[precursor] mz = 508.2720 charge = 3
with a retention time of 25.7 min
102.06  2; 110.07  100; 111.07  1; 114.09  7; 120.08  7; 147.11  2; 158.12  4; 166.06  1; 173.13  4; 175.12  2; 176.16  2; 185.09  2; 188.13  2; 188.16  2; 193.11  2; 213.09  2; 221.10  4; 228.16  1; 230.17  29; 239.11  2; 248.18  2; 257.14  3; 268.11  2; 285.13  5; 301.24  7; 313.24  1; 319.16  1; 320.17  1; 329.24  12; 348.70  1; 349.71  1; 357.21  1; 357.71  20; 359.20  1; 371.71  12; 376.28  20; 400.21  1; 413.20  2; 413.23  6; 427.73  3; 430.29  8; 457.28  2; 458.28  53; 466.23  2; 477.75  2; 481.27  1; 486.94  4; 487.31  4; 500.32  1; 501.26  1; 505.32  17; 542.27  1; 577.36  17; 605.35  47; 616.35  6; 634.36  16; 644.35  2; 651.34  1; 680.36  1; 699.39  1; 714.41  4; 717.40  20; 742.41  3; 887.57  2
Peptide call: [+229.1629]-VEFHM[+15.9949]EEK[+229.1629] (very high, 99%)
Modified residues: a TMT 6/10/11-plex tag on the N-terminus, oxidation on M5 and a TMT 6/10/11-plex tag on K8
Molecular formula: C62[13C]8H109N13[15N]2O20S
Theoretical neutral mass: 1521.7903 Da
Intensity explained: 79%
Protein match: C2 domain-containing protein 2 (C2cd2, E9Q3C1)
Annotated peaks:
imm. H	110.07
b2	458.28
b3	605.35
cleaved tag	230.17
y1	376.28
y4-CH4SO	717.40
y2	505.32
a3	577.36
y3	634.36
b1	329.24
b4++	371.71
a2	430.29
a1	301.24
imm. F	120.08
y3-H2O	616.35
int(FH)	285.13
y2-H2O	487.31
p-CH4SO+++	486.94
a4	714.41
b4	742.41
int(FH-CO)	257.14
imm. E	102.06

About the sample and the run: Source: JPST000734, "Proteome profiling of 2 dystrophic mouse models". Origin (species): Mus musculus. The sample: strain: C57BL/6 background; material: tibialis anterior muscle; health: mixed: healthy and Duchenne muscular dystrophy models; time: 16 weeks of age; multiplexed genotypes: wild type, mdx, mdx52 (3 mice each); fraction: IEF fraction 63. Digestion was done with trypsin. Which instrument and fragmentation? Q Exactive and HCD.